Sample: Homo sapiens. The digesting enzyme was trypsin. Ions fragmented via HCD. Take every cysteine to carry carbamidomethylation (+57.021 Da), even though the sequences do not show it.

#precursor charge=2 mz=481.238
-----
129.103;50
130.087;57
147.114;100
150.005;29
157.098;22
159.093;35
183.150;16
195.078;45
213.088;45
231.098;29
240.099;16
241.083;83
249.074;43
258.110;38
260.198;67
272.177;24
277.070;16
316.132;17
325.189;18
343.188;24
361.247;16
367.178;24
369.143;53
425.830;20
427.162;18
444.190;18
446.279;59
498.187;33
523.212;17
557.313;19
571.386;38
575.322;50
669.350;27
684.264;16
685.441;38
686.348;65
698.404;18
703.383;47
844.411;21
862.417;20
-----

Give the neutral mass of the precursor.
Taking the proton mass 1.00728 off the m/z and then multiplying by 2 gives 960.461 Da.

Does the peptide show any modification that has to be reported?
Yes. To report: deamidation on Q4.

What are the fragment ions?
129.103,y1-H2O
130.087,y1-NH3
147.114,y1
159.093,W immonium
231.098,a2
240.099,int. EQ-H2O
241.083,b2-H2O
258.110,int. EQ
260.198,y2
316.132,int. Q[Deamidated]W
369.143,b3-H2O
444.190,int. QQ[Deamidated]W
446.279,y3
498.187,b4-H2O
557.313,y4-H2O
575.322,y4
684.264,b5-H2O
703.383,y5

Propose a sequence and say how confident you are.
1. EEQQ[Deamidated]WIK (0.99)